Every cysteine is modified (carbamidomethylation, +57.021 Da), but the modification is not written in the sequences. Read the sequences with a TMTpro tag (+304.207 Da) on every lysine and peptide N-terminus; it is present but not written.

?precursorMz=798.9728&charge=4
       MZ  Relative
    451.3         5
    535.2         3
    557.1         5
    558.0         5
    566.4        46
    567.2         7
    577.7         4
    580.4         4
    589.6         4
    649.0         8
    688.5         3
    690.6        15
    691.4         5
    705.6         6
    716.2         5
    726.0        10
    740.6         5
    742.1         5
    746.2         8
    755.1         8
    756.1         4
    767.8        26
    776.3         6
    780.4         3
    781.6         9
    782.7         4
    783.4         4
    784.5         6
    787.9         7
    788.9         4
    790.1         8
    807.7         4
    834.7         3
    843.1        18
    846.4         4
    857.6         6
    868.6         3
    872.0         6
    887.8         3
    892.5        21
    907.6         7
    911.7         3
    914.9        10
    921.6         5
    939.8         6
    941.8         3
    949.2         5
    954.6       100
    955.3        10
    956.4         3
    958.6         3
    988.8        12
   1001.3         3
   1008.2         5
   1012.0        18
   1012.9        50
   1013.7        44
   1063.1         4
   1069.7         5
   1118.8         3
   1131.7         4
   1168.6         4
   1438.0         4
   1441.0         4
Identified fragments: y1 +K = 451.3, y2 +E = 580.4, y4 +GK = 1069.7, y5 +V = 1168.6, y8 2+ +VIQ = 755.1, y11 2+ +AYA = 907.6, b9 2+ = 690.6, b10 2+ +A = 726.0, b12 2+ +YA = 843.1, b13 2+ +V = 892.5, b14 2+ +I = 949.2, b19 3+ = 914.9, y3 or b15 2+ = 1012.9
Hits:
1. AKGPGGTSDAYAVIQVGKEK [secure]
Formula: C118[13C]28H242N28[15N]8O41
Theoretical neutral mass: 3191.8660 Da
Precursor mass error: -1.2 ppm
Share of listed intensity explained: 26%
Protein's organism: Homo sapiens
Precursor neutral mass: 3191.862 Da

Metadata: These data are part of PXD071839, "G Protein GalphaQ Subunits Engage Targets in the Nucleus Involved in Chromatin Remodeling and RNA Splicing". The material is from Homo sapiens. Experimental condition: strain: HEK293A; material: cells; extract: streptavidin pulldown of biotinylated proteins; multiplexed conditions: Galphaq(Q209L)-TurboID, Galphaq(wild type)-TurboID, TurboID-CaaX control. The digestion used trypsin. Peptides were fragmented with CID and the spectra were recorded on Orbitrap Fusion. Fragments were measured at unit resolution, so match them within 0.5 m/z.